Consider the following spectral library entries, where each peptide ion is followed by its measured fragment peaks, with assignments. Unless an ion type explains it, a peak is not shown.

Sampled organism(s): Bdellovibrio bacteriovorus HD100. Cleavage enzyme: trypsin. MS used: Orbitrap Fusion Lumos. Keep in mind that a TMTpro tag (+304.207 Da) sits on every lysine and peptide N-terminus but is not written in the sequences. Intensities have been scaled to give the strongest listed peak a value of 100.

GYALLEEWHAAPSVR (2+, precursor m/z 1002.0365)
441.245 (36) = y4-NH3
458.273 (100) = y4
497.305 (31) = a2
525.301 (67) = b2
529.309 (43) = y5
568.340 (35) = a3
596.335 (64) = b3
600.346 (78) = y6
709.421 (67) = b4
737.406 (52) = y7
822.505 (63) = b5
923.484 (77) = y8
951.550 (29) = b6
1080.596 (44) = b7
1081.600 (58) = b7 isotope
Est. probability: 99%

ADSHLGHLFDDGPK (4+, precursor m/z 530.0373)
120.080 (10) = imm F
274.690 (11) = y2++
305.214 (13) = tag ion
376.251 (8) = b1
451.320 (100) = y1
511.770 (8) = b7++
548.373 (9) = y2
715.373 (3) = b4
828.448 (3) = b5
885.474 (3) = b6
Est. probability: 99%

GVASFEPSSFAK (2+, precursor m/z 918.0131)
305.214 (10) = tag ion
362.235 (17) = b1
433.308 (17) = a2
451.321 (45) = y1
461.303 (42) = b2
522.353 (28) = y2
532.340 (31) = b3
619.371 (28) = b4
669.425 (13) = y3
738.448 (13) = y4-H2O
748.430 (8) = b5-H2O
756.455 (21) = y4
766.437 (23) = b5
867.489 (20) = a6
895.482 (82) = b6
909.006 (14) = parent-H2O++
922.532 (9) = y6-H2O
940.540 (100) = y6
992.537 (5) = b7
1051.572 (9) = y7-H2O
1069.583 (15) = y7
1148.586 (6) = b9-H2O
1166.596 (7) = b9
1216.655 (16) = y8
1303.690 (15) = y9
1313.667 (13) = b10
1374.721 (15) = y10
1384.708 (16) = b11
Est. probability: 99%